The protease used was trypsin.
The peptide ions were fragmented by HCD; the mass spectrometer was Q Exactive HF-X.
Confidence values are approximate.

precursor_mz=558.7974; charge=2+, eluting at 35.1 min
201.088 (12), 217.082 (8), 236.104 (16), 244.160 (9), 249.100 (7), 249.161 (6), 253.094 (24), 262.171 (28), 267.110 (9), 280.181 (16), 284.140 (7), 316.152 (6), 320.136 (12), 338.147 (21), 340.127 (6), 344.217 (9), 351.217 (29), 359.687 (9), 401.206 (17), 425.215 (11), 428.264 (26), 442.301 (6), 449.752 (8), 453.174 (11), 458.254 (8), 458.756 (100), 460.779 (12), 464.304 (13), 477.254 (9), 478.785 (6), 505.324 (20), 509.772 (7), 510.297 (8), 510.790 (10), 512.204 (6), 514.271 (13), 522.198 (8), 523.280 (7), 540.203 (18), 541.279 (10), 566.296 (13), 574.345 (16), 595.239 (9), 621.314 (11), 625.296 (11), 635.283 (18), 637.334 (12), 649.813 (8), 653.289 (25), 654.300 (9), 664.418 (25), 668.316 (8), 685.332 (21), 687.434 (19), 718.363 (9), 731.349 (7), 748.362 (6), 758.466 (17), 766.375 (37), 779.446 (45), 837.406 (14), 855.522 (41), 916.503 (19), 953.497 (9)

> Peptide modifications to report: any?
Yes. To report: a SILAC label on K10.

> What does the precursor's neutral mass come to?
(m/z − 1.00728) × 2 = 1115.580 Da.

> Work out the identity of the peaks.
  280.181 y2 +EK(+4.03)
  351.217 y3 +A
  464.304 y4 +L
  664.418 y6 +SI
  779.446 y7 +D
  916.503 y8 +H
  458.756 y8++
  523.280 y9++ +E
  201.088 b2 +AE
  338.147 b3 +H
  453.174 b4 +D
  540.203 b5 +S
  653.289 b6 +I
  766.375 b7 +L
  837.406 b8 +A
  262.171 y2-H2O
  449.752 y8-H2O++
  514.271 y9-H2O++
  320.136 b3-H2O
  522.198 b5-H2O
  635.283 b6-H2O
  748.362 b7-H2O
  625.296 a6
  249.100 int. EH-H2O
  253.094 int. HD
  267.110 int. EH
  316.152 int. DSI
  340.127 int. HDS

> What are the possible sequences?
1. AEHDSILAEK(+4.03) (99%)